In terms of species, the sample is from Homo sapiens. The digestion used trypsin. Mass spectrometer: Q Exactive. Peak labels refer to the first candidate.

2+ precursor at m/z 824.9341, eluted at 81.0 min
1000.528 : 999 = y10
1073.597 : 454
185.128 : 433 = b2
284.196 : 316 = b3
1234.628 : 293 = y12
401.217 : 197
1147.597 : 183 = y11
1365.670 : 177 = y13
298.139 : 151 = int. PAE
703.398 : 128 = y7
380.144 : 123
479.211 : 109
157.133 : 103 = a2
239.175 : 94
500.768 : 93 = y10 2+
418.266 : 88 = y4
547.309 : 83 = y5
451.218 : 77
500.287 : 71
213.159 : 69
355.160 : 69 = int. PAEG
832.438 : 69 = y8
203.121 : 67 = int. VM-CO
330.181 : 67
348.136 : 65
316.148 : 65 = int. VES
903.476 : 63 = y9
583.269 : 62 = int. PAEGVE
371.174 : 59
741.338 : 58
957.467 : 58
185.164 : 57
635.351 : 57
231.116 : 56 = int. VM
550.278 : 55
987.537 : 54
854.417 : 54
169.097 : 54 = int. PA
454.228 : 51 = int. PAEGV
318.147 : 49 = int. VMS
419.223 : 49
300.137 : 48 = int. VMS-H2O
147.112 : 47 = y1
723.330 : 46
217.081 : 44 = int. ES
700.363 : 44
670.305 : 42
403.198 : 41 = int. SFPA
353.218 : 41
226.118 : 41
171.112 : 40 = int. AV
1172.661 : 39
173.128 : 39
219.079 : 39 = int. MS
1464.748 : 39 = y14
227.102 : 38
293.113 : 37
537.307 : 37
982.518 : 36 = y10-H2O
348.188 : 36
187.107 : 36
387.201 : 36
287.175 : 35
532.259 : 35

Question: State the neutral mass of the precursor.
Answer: Neutral mass = 2 × (m/z − 1.00728) = 1647.854 Da.

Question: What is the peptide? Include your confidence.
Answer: IAVMSFPAEGVESALK
Conf.: secure

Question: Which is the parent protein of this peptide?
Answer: Cyclin-G-associated kinase (GAK, O14976), residues 417 to 432.

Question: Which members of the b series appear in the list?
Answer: b2 and b3.

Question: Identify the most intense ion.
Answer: The ion observed at m/z 1000.528 is y10. It represents the last 10 residues (PAEGVESALK), charge 1+.